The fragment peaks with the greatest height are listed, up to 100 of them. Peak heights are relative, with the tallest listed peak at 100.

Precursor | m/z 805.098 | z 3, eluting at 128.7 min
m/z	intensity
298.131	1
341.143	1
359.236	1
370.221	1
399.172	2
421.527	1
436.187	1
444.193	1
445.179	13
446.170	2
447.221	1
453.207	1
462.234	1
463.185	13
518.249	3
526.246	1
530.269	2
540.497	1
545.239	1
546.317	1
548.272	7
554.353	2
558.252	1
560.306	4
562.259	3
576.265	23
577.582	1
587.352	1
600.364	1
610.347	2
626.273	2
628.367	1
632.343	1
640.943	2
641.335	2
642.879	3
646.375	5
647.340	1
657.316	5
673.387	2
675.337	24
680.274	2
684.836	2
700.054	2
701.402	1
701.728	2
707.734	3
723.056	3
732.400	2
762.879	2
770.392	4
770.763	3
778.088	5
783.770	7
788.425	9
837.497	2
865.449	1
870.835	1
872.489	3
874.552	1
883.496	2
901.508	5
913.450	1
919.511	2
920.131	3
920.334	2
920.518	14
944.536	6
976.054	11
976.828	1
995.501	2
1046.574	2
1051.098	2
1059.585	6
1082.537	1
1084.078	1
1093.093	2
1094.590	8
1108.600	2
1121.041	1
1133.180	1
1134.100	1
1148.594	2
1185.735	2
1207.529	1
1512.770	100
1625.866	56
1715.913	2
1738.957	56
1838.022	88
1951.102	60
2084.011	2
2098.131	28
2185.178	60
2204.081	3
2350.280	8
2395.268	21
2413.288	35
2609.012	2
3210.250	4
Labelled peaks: {"646.375": "y5+", "944.536": "y8+", "1512.770": "y13+", "1625.866": "y14+", "1738.957": "y15+", "1838.022": "y16+", "919.511": "y16++", "1951.102": "y17+", "976.054": "y17++", "2098.131": "y18+", "700.054": "y18+++", "2185.178": "y19+", "1093.093": "y19++", "463.185": "b4+", "576.265": "b5+", "675.337": "b6+", "788.425": "b7+", "901.508": "b8+", "1134.100": "b20++", "628.367": "y5-H2O+", "1084.078": "y19-H2O++", "445.179": "b4-H2O+", "558.252": "b5-H2O+", "657.316": "b6-H2O+", "883.496": "b8-H2O+", "1094.590": "b10-H2O+", "548.272": "a5+", "647.340": "a6+", "783.770": "prec-CH4SO+++", "2413.288": "prec+", "341.143": "internal PNE", "626.273": "internal PNEIDG"}
Sequences that fit:
1. DLSM[Oxidation]IVLLPNEIDGLQKLEEK | very high
Modified residues: oxidation on M4
Formula: C106H181N25O36S
Monoisotopic mass: 2412.2822 Da
Explained intensity: 79%
Neutral mass: 2412.272 Da

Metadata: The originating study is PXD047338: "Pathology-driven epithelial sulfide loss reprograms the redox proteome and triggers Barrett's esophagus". Species of origin: Homo sapiens. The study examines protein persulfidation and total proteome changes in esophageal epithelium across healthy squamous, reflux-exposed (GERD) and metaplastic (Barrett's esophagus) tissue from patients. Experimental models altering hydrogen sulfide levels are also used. Conditions of this sample: material: esophageal biopsy. The digestion used trypsin. Mass spectrometer used: timsTOF Pro 2.